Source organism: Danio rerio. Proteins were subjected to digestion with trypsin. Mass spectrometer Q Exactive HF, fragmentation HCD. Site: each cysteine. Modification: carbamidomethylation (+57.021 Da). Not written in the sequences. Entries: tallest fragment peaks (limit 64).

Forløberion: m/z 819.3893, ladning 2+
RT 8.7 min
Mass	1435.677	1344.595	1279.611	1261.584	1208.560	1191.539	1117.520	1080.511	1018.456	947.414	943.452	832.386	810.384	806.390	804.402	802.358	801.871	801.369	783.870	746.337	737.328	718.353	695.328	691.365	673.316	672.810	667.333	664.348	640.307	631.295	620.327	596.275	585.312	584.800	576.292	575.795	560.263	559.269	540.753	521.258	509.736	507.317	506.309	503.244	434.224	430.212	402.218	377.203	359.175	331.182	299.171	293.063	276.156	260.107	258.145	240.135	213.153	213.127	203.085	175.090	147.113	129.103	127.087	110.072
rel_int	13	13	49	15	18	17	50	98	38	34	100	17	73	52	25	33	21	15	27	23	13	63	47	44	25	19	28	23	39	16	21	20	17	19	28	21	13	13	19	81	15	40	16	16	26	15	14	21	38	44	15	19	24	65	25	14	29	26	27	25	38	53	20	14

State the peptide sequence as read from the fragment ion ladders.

The precursor appears at m/z 819.3893 with charge 2+; its neutral mass is 1636.764 Da.

y series, reading in from the C-terminus, initial value water plus a proton (19.018):
y1 147.113: +128.095 = K
y2 276.156: +129.043 = E
y3 377.203: +101.047 = T
y4 434.224: +57.021 = G
y5 521.258: +87.034 = S
y6 620.327: +99.069 = V
y7 691.365: +71.038 = A
y8 806.390: +115.025 = D
y9 943.452: +137.062 = H
y10 1080.511: +137.059 = H
y11 1208.560: +128.049 = Q
y12 1279.611: +71.051 = A
From the final y ion to the full peptide (MH+): 358.16 = a stretch that the mass alone does not identify

Reading the b ions from the N-terminus, with a proton (1.007) as the start:
b2 203.085: +202.078 = a gap (could be A + M, or D + S, or T + T, in either order)
b3 260.107: +57.022 = G
b4 359.175: +99.068 = V
b5 430.212: +71.037 = A
b7 695.328: +265.116 = a gap (could be H + Q, in either order)
b8 832.386: +137.058 = H
b9 947.414: +115.028 = D
b10 1018.456: +71.042 = A
b11 1117.520: +99.064 = V
b13 1261.584: +144.064 = a gap (could be G + S, in either order)
How far from the last b ion to MH+ minus water? 358.18 = a stretch that the mass alone does not identify

Sequence with mass gaps: [202.078 Da]GVAQHHDAVSGTEK.

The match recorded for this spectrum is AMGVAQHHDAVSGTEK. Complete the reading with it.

202.078: AM, 202.078 by calculation
The whole peptide comes to 1636.763 Da, against 1636.764 measured.

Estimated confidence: near certain, 99%
Fragment ions: y_9 943.452; y_10 1080.511; y_5 521.258; prec-H2O++ 810.384; b_3 260.107; y_14++ 718.353; y_1-H2O 129.103; y_8 806.390; b_11 1117.520; y_12 1279.611; b_7 695.328; y_7 691.365; a_4 331.182; y_12++ 640.307; b_10 1018.456; y_1 147.113; b_4 359.175; b_9 947.414; a_7 667.333; b_2 203.085; y_15++ 783.870; y_4 434.224; y_2-H2O 258.145; a_2 175.090; b_14-H2O++ M+1 673.316; y_2 276.156; b_15++ 746.337; y_6 620.327; y_3 377.203; y_11-NH3++ 596.275; b_14-H2O++ 672.810; y_10++ 540.753; y_11 1208.560; y_11-NH3 1191.539; b_8 832.386; y_5-H2O 503.244; b_13++ 631.295; b_5 430.212; internal VAQ 299.171; b_10++ 509.736; b_13 1261.584; a_5 402.218; immonium H 110.072; b_11++ 559.269; b_15-H2O++ 737.328; y_14 1435.677; b_14-H2O 1344.595